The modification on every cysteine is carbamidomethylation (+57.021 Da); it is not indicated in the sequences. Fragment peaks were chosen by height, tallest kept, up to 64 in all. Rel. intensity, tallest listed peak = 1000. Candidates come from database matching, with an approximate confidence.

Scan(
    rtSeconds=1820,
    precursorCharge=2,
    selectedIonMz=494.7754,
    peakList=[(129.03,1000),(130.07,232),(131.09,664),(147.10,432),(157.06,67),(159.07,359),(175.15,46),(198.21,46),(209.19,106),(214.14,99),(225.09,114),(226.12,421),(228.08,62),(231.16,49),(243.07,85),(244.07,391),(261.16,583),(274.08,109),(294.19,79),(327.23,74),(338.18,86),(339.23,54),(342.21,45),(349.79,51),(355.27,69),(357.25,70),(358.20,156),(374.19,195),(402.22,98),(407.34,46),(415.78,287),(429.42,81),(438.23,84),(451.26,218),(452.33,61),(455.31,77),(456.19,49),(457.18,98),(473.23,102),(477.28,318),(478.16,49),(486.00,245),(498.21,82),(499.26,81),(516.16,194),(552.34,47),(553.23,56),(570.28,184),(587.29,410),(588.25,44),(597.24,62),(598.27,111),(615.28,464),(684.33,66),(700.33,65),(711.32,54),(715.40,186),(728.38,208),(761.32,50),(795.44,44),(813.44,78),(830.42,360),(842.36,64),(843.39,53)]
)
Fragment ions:
129.03 → y1-H2O
131.09 → a2
147.10 → y1
159.07 → b2
243.07 → y2-H2O
244.07 → y2-NH3
261.16 → y2
274.08 → b3
294.19 → y5 2+
357.25 → y3-NH3
358.20 → y6 2+
374.19 → y3
402.22 → b4
415.78 → y7 2+
451.26 → y8 2+
455.31 → y4-H2O
473.23 → y4
486.00 → p-H2O 2+
498.21 → b5-H2O
516.16 → b5
570.28 → y5-NH3
587.29 → y5
588.25 → y5 iso1
597.24 → b6-H2O
598.27 → b6-NH3
615.28 → b6
700.33 → a7
711.32 → b7-NH3
715.40 → y6
728.38 → b7
813.44 → y7-NH3
830.42 → y7
842.36 → b8
Matches:
- SADKNVLNK, 99%
Chemical formula: C41H73N13O15 | Theoretical neutral mass: 987.5349 Da | Error: +1.4 ppm | Cleavages seen: 8 of 8 | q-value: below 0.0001 | Organism: Salmonella phage | Residues the ladder does not order: none

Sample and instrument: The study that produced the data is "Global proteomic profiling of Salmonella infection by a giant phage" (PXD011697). The material is from Salmonella phage SPN3US. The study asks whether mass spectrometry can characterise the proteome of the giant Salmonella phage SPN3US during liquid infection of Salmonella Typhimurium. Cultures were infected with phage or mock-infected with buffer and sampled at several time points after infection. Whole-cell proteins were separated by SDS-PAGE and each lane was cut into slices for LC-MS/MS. Experimental condition: material: cells; medium: M9CA medium with glucose. Cleavage enzyme: trypsin. Acquisition was done on Orbitrap Fusion Lumos. Fragment m/z values are accurate only to about 0.5.